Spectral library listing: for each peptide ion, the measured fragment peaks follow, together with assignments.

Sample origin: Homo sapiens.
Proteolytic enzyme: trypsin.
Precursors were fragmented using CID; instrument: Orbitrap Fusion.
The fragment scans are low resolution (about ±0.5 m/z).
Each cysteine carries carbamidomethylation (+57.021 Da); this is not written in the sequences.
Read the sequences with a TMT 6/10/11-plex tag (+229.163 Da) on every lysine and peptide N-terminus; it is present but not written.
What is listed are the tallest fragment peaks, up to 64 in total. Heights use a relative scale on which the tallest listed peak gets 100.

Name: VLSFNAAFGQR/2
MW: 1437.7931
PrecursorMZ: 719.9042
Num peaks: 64
230.17 57
301.23 39 a1
329.27 58 b1
343.16 10 y3-NH3
398.24 10
431.23 10
442.27 27 b2
490.50 20
497.33 11
529.47 29 b3
559.82 10
578.34 15 y5
605.18 10
643.09 13
649.34 11 y6
657.39 11
658.45 17 b4-H2O
676.09 28
685.22 9
687.72 21
697.61 12
699.03 22
705.61 17
707.47 16
709.05 18
709.65 13
711.06 86 parent-H2O++
711.89 31
724.35 10
753.94 13
757.98 15
763.48 25 y7
764.37 11 y7 iso1
782.59 10
790.65 15
791.47 11
796.23 13
801.58 10
821.77 9
824.56 10
828.26 11
861.53 50 b6
873.40 16
903.21 11
910.49 22 y8
917.59 10
932.56 45 b7
933.66 12 b7 iso1
943.59 12
997.50 68 y9
998.54 11 y9 iso1
1079.70 22 b8
1080.60 11 b8 iso1
1110.56 100 y10
1111.51 46 y10 iso1
1209.69 22
1210.79 15
1264.77 22 b10
1265.79 14 b10 iso1
1280.86 39
1281.71 71
1282.75 37
1283.68 27
1284.79 14
Match confidence: 99%

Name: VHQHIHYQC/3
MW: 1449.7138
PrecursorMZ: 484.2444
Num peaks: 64
156.03 25
179.03 13 y1
248.07 6
249.11 10
266.17 10
267.02 11
290.09 7 y2-NH3
292.04 6
297.51 7
366.29 9 b4++
395.75 8
415.79 8
421.02 20
423.05 8 b5++
424.98 23
430.60 7
432.97 9
437.47 10
438.58 20
451.88 40
452.76 15
460.24 6
463.04 20
463.99 10
466.19 18 b2
467.18 6 b2 iso1
468.99 100
470.24 13 y3
472.00 11
472.72 17
473.87 11
474.84 14
475.58 17
478.04 24
478.64 80 parent-H2O+++
479.35 11
491.30 12 b6++
515.92 33
532.28 8
540.32 7
549.17 8
558.77 5
570.43 18
572.95 23 b7++
583.71 6
584.48 58
585.35 8
592.97 17
593.97 7
611.42 24
612.27 6
622.92 6
634.46 20
635.54 6
636.97 75 b8++
637.83 11
639.66 6
640.49 7
648.18 96
648.89 79
649.96 6
657.39 50
658.29 9
844.43 7 b5
Match confidence: 95%

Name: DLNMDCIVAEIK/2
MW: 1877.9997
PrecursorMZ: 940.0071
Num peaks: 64
345.15 22 b1
376.25 39 y1
489.33 41 y2
507.29 10
645.31 10
661.54 9
689.36 49 y4
718.72 12
730.83 11
738.41 9
790.05 13
800.70 10
802.50 16
817.19 11
818.43 60 b5
819.34 18 b5 iso1
829.66 12
842.02 9
861.33 18
883.42 18
887.56 17
894.55 10
899.32 11
900.53 13
907.80 100
913.26 12
915.73 9
919.04 16
926.44 22
928.85 10
930.82 22
931.49 29
959.68 20
975.90 10
978.41 18 b6
979.69 18
992.10 10
998.25 14
1003.09 12
1012.57 15
1013.36 9
1038.49 15
1049.58 9
1050.52 15
1053.65 9
1061.56 53 y7
1077.45 18
1078.42 11
1080.31 9
1095.56 9
1102.86 16
1165.96 14
1170.38 16
1172.29 10
1175.91 12
1176.69 18 y8
1190.49 19 b8
1261.55 16 b9
1307.71 14 y9
1390.85 36
1421.72 28 y10
1503.62 18 b11
1649.83 9
1721.90 17
Match confidence: 90%
Other possibilities: DLNMDCVIAEIK (10%)